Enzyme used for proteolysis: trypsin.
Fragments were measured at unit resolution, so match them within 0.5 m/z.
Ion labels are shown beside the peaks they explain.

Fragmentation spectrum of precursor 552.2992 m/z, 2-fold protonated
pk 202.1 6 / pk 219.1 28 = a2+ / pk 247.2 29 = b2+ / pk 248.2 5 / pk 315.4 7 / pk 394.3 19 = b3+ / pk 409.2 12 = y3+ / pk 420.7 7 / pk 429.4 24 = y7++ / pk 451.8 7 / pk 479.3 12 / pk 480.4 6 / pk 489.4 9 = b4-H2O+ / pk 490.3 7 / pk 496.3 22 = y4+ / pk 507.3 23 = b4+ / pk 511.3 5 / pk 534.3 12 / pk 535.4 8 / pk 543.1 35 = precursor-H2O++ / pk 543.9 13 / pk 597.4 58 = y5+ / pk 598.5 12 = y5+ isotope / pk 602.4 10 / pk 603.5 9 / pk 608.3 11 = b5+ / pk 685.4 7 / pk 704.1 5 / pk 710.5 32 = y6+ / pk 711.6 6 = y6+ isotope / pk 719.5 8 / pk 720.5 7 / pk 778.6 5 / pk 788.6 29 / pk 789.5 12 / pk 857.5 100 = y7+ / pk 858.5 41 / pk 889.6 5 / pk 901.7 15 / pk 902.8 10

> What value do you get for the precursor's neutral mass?
The m/z less the proton mass (1.00728), all multiplied by 2, is 1102.584 Da.

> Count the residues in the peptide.
9 amino acid residues.

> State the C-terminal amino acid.
Arginine (R)

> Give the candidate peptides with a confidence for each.
FVFITSYAR
P(correct): 99%

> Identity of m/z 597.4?
The m/z 597.4 peak is y5+, meaning the last 5 residues (TSYAR), charge 1+.

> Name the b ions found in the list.
b2, b3, b4 and b5.

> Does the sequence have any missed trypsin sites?
None.

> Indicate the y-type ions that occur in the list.
y3, y4, y5, y6 and y7.